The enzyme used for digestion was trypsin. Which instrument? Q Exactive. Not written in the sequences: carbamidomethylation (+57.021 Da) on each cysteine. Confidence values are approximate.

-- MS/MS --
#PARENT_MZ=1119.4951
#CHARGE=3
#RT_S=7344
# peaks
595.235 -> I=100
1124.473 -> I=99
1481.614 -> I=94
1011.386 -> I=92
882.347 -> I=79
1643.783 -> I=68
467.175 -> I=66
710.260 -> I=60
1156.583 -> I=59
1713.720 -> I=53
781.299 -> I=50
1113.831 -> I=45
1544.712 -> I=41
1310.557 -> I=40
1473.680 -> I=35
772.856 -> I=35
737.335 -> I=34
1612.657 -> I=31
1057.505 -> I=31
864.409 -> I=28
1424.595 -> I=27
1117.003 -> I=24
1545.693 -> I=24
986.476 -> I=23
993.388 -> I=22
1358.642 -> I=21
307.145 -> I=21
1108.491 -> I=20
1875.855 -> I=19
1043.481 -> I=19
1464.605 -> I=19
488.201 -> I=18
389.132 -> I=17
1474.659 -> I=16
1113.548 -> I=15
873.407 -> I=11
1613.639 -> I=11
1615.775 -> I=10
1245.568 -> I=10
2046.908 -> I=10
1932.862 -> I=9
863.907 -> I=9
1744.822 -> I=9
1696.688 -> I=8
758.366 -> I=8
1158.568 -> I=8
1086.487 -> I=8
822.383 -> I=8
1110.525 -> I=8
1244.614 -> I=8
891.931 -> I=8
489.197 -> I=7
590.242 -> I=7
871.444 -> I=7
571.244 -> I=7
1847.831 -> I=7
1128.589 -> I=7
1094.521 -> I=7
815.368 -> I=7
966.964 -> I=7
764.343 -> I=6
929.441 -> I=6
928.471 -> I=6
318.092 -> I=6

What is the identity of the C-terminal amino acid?
That is lysine (K).

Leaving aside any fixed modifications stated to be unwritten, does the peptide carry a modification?
Nope.

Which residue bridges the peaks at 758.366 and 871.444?
Subtraction gives 113.078, which matches the residue mass of leucine or isoleucine (L/I) (113.084).

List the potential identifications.
LDMANGRLDAVSDDAVTMGNWLETADGACCK (very strong, 99%)

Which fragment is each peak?
y2 307.145 | internal SDD 318.092 | internal SDDA 389.132 | y3 467.175 | y5 595.235 | y6 710.260 | b14^2 737.335 | b7 758.366 | b15-17^2 764.343 | b15^2 772.856 | y7 781.299 | b16^2 822.383 | b17-18^2 863.907 | b17-17^2 864.409 | b8 871.444 | y8 882.347 | b18-18^2 929.441 | b9 986.476 | y9-18 993.388 | y9 1011.386 | b10 1057.505 | b21-17^2 1108.491 | precursor-17^3 1113.831 | b21^2 1117.003 | y10 1124.473 | a11 1128.589 | b11 1156.583 | y11 1310.557 | b13 1358.642 | y12 1424.595 | y13-17 1464.605 | b14 1473.680 | y13 1481.614 | b15 1544.712 | y14 1612.657 | a16 1615.775 | b16 1643.783 | y15-17 1696.688 | y15 1713.720 | b17 1744.822 | b18 1875.855 | b19 1932.862 | b20 2046.908

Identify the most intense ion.
m/z 595.235, ion y5, the last 5 residues (GACCK), charge 1+.

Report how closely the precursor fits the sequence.
m/z (calc) = 1119.4932; error = +1.7 ppm.

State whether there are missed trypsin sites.
1 (after R7).

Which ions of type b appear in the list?
b7, b8, b9, b10, b11, b13, b14, b15, b16, b17, b18, b19, b20 and b21.